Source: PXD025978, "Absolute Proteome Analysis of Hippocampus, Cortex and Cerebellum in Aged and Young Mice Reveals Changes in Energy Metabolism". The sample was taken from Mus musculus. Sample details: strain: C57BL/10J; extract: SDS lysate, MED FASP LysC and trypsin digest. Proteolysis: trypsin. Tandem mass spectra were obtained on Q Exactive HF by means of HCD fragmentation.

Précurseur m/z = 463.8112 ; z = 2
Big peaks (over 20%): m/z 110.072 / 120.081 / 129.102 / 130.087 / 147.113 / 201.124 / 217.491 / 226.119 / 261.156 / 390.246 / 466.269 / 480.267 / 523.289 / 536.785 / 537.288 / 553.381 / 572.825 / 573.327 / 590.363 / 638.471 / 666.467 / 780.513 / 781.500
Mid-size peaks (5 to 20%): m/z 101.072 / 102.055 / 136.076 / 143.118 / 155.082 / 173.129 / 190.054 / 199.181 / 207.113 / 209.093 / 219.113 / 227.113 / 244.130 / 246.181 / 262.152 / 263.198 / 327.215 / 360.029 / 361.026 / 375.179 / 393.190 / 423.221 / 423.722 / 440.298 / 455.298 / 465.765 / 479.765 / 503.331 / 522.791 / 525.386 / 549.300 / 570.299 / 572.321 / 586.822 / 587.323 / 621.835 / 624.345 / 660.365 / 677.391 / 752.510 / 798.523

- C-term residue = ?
  K, that is, lysine.

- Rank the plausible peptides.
  1) AVRILLNK (99%)

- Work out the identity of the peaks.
  129.102 y1-18, 147.113 y1, 666.467 b6, 130.087 y1-17, 553.381 b5, 780.513 b7, 638.471 a6, 261.156 y2, 244.130 y2-17, 327.215 b3, 455.298 parent-17(2+), 143.118 a2, 440.298 b4, 525.386 a5, 752.510 a7

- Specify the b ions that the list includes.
  b3, b4, b5, b6 and b7.

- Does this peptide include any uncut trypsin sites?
  Number missed: 1, directly after R3.